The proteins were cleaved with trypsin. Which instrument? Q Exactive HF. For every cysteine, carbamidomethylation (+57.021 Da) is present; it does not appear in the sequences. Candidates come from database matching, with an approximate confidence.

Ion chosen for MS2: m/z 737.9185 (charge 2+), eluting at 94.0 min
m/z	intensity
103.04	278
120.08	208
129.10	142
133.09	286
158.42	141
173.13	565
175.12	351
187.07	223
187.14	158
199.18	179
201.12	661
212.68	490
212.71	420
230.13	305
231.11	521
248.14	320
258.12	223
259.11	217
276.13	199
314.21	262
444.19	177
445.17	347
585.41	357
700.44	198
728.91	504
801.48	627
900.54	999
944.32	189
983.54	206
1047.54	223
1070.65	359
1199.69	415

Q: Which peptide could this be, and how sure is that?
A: QFEGIVTDLIK[Propionyl]R
Chance of being right: 90%
Close rivals: none

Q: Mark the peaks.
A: 175.12 = y1; 585.41 = y4; 700.44 = y5; 801.48 = y6; 900.54 = y7; 1070.65 = y9; 1199.69 = y10; 276.13 = b2; 258.12 = b2-H2O; 259.11 = b2-NH3; 444.19 = b4-H2O; 445.17 = b4-NH3; 248.14 = a2; 728.91 = parent-H2O++; 173.13 = internal VT-CO; 187.07 = internal EG; 201.12 = internal VT; 314.21 = internal IVT; 120.08 = imm F

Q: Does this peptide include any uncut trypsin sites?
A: Missed cleavages: none.

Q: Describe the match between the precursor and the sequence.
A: The theoretical value, m/z 737.9168, yields a relative error of +2.2 ppm.

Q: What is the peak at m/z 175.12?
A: At m/z 175.12: y1, corresponding to the last residue (R), charge 1+.